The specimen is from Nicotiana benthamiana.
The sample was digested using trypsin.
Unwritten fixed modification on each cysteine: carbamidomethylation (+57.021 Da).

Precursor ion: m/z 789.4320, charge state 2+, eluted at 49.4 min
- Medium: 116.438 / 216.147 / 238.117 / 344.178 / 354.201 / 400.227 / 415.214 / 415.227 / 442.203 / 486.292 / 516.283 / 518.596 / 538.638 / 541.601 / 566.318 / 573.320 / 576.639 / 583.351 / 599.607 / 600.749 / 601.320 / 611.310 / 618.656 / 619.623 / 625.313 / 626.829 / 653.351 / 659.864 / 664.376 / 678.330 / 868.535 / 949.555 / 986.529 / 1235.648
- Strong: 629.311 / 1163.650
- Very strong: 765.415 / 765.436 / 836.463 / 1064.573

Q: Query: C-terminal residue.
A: Arginine (R).

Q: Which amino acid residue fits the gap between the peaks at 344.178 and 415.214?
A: The gap is 71.036, which matches alanine (A), residue mass 71.037.

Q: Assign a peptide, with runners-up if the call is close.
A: EITAVDLATTFLQR, very strong, 99%

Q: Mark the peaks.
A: y(9) (1064.573), y(7) (836.463), y(6) (765.415), y(10) (1163.650), b(6) (629.311), y(8) (949.555), y(10)-H2O++ (573.320), b(3) (344.178), y(5) (664.376), b(4) (415.214), y(12)-NH3++ (659.864), a(6) (601.320), b(6)-H2O (611.310)